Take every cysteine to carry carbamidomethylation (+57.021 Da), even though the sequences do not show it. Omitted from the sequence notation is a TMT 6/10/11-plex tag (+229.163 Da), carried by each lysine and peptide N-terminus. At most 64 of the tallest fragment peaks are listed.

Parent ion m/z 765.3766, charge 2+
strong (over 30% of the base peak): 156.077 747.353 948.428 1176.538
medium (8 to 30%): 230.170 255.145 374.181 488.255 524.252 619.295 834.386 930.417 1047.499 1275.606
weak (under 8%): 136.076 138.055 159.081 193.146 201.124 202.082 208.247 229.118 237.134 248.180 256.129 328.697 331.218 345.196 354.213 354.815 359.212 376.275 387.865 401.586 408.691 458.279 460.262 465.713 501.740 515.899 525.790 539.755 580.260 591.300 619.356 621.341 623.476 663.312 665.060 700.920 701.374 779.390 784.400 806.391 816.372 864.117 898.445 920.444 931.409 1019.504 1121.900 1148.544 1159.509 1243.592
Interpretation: EEMQSNVEVVH - 99%
Calculated mass: 1528.7394 Da; Bond coverage: 10 of 10; Protein's organism: Homo sapiens; Observed mass: 1528.739 Da; Order not fixed by the main ion series: none
Peak labels: [(156.077, "y(1)+"), (201.124, "internal VE-CO"), (202.082, "internal SN"), (229.118, "internal VE"), (230.170, "cleaved tag"), (237.134, "y(2)-H2O+"), (255.145, "y(2)+"), (331.218, "a(1)+"), (354.213, "y(3)+"), (359.212, "b(1)+"), (460.262, "a(2)+"), (488.255, "b(2)+"), (591.300, "a(3)+"), (619.295, "b(3)+"), (747.353, "b(4)+"), (806.391, "a(5)+"), (816.372, "b(5)-H2O+"), (834.386, "b(5)+"), (930.417, "b(6)-H2O+"), (931.409, "b(6)-NH3+"), (948.428, "b(6)+"), (1019.504, "a(7)+"), (1047.499, "b(7)+"), (1148.544, "a(8)+"), (1159.509, "b(8)-NH3+"), (1176.538, "b(8)+"), (1275.606, "b(9)+")]

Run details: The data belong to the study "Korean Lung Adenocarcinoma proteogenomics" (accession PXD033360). Organism of origin: Homo sapiens. Sample details: material: lung tissue; clinical group: never-smoker lung adenocarcinoma without EGFR or ALK alteration; extract: tryptic peptides, high-pH reversed-phase fraction, global proteome; fraction: 23. Digested with trypsin. Run on Q Exactive, fragmented with HCD.